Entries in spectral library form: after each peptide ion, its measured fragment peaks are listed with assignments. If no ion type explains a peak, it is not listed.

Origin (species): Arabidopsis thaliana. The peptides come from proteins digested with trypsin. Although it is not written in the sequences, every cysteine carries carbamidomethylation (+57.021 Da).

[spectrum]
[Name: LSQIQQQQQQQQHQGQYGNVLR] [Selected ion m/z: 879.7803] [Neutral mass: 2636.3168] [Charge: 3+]
# m/z | RA | ion
175.118 | 30.2 | y1
214.155 | 14.3 | int(QI-CO)
216.097 | 33.2 | int(SQ)
242.150 | 19.2 | int(QI)
257.124 | 39.6 | int(QQ)
288.201 | 15.2 | y2
311.170 | 54.6 | b3-H2O
329.181 | 42.9 | b3
370.206 | 14.9 | int(QIQ)
385.180 | 23.0 | int(QQQ)
442.265 | 19.1 | b4
457.238 | 15.5 | int(SQIQ)
501.314 | 11.6 | y4
558.334 | 27.8 | y5
586.298 | 18.3 | y10 2+
705.852 | 17.3 | y12-NH3 2+
721.389 | 20.9 | y6
769.875 | 25.5 | y13-NH3 2+
842.410 | 12.1 | y14 2+
897.936 | 41.0 | y15-NH3 2+
906.469 | 100.0 | y8
961.959 | 41.9 | y16-NH3 2+
970.468 | 27.9 | y16 2+
1017.485 | 32.4 | y9-NH3
1025.990 | 32.2 | y17-NH3 2+
1026.490 | 52.6 | y17-NH3 2+ isotope
1034.526 | 91.1 | y9
1090.019 | 72.1 | y18-NH3 2+
1098.531 | 38.1 | y18 2+
1171.586 | 71.8 | y10
1299.640 | 23.9 | y11
1427.707 | 19.2 | y12
Match confidence: high